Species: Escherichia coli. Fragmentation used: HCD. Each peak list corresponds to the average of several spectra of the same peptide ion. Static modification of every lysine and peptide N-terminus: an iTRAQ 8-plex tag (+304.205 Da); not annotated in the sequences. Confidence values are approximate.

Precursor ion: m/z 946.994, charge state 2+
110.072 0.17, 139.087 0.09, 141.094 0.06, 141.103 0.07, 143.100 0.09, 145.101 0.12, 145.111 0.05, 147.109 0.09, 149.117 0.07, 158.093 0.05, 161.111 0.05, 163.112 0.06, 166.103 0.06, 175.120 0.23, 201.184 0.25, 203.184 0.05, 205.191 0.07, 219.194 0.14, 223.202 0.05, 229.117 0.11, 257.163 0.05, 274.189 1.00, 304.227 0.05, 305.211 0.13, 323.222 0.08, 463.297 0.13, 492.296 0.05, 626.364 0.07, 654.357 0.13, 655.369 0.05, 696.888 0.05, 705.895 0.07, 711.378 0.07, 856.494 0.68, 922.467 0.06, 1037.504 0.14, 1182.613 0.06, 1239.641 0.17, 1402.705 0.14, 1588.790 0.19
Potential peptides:
  WYGPNDPVSLADVR [confident, 99%]
Modifications: only the fixed ones
Calculated mass: 1891.9735 Da
Explained intensity: 60%
Source protein: Mannonate dehydratase (uxuA, P24215)
Organism: Escherichia coli
What each peak is: 158.09 = y(1)-NH3, 175.12 = y(1), 257.16 = y(2)-NH3, 274.19 = y(2), 305.21 = cleaved tag, 463.30 = a(1), 626.36 = a(2), 654.36 = b(2), 655.37 = b(2) 13C, 711.38 = b(3), 856.49 = y(8), 922.47 = b(5), 1037.50 = b(6), 1182.61 = y(11), 1239.64 = y(12), 1402.71 = y(13)